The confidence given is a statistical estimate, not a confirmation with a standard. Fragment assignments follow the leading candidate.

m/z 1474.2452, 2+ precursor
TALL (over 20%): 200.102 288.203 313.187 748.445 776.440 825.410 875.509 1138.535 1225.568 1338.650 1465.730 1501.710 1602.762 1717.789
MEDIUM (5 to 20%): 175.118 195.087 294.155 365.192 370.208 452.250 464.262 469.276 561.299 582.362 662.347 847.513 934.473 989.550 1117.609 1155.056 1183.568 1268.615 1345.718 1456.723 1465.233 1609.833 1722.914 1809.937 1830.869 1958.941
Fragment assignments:
y1 +R 175.12
y2 +L 288.20
y5 +GSE 561.30
y6 +T 662.35
y7 +Y 825.41
y10 +PSE 1138.54
y11 +S 1225.57
y12 +L 1338.65
y13 +Y 1501.71
y14 +T 1602.76
y15 +D 1717.79
y16 +L 1830.87
y17 +Q 1958.94
y20²⁺ +HVN 1155.06
y21²⁺ +G 1183.57
y23²⁺ +GI 1268.62
b2 +AQ 200.10
b3 +L 313.19
b5 +VG 469.28
b6 +I 582.36
b8 +GH 776.44
b9 +V 875.51
b10 +N 989.55
b11 +Q 1117.61
b13 +LD 1345.72
b15 +TY 1609.83
b16 +L 1722.91
b17 +S 1809.94
b5-NH3 452.25
a8 748.45
a9 847.51
p-H2O²⁺ 1465.23
p-NH3²⁺ 1465.73
int. GH 195.09
int. GHV 294.16
int. GIGH 365.19
Peptide candidates:
#1 AQLVGIGHVNQLDTYLSPSEYTGSELR (prob. 0.99)
Chemical formula: C129H203N35O44 | Matched intensity: 96% | Backbone bonds with an ion: 21 of 26 | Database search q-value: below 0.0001 | Neutral mass: 2946.476 Da | Order taken from the database: A1-Q2, P18-E20, G23-E25

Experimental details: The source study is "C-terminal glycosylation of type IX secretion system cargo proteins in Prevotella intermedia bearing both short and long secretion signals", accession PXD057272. Taxonomy: Prevotella intermedia ATCC 25611 = DSM 20706. The sample: strain: ATCC 25611; medium: brain-heart infusion and tryptic soy broth with hemin, vitamin K and cysteine; time: 24 h growth. The proteins had been digested by trypsin. Measured on Orbitrap Fusion Lumos.